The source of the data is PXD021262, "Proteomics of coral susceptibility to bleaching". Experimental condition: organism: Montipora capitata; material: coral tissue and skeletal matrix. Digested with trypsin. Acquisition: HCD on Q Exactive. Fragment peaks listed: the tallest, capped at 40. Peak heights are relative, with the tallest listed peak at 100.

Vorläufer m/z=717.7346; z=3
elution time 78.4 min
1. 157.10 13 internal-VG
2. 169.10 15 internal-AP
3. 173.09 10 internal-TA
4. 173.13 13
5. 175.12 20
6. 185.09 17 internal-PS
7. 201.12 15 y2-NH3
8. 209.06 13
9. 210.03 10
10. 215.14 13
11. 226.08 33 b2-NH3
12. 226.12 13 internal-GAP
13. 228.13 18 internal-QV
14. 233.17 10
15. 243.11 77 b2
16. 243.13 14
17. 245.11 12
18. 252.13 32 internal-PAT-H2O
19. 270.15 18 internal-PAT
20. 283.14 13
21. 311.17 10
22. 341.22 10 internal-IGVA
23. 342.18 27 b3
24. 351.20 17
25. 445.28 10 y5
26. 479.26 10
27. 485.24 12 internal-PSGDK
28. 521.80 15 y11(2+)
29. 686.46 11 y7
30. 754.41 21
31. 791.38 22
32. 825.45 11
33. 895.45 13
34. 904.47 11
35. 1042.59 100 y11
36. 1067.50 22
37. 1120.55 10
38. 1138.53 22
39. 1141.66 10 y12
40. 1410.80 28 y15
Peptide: NQVTAVGAPATVPSGDKIGVAAK
P(correct): 0.90
Mods: none | Precursor mass error: +5.8 ppm | Measured neutral mass: 2150.182 Da | Order not shown by the fragments: N1-Q2, T4-A8, P9-T11, P13-D16, K17-I18, G19-K23